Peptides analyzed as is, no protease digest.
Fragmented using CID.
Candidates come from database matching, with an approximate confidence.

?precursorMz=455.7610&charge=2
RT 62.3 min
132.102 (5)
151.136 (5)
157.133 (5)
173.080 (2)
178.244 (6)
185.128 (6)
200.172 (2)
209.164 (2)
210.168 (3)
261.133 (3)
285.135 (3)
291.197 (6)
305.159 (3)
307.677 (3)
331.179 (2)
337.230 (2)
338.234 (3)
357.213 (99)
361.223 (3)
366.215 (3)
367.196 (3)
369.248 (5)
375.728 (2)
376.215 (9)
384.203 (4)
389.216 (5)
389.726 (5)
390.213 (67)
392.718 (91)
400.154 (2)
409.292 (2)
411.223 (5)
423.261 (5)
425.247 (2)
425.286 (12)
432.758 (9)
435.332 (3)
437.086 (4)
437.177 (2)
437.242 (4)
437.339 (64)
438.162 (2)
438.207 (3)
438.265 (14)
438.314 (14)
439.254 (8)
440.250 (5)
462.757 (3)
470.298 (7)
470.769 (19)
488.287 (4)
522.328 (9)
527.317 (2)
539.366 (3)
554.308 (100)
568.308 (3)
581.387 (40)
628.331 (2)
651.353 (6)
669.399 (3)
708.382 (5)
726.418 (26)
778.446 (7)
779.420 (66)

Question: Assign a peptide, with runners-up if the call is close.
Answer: FHVGLPGAL
Certainty: near certain

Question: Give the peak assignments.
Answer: 132.102 y1+; 185.128 y2-H2O+; 285.135 b2+; 357.213 y4+; 384.203 b3+; 390.213 b8++; 470.298 y5+; 527.317 y6+; 554.308 b5+; 708.382 b7+; 779.420 b8+

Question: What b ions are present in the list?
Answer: b2, b3, b5, b7 and b8.

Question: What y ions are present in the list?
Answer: y1, y4, y5 and y6.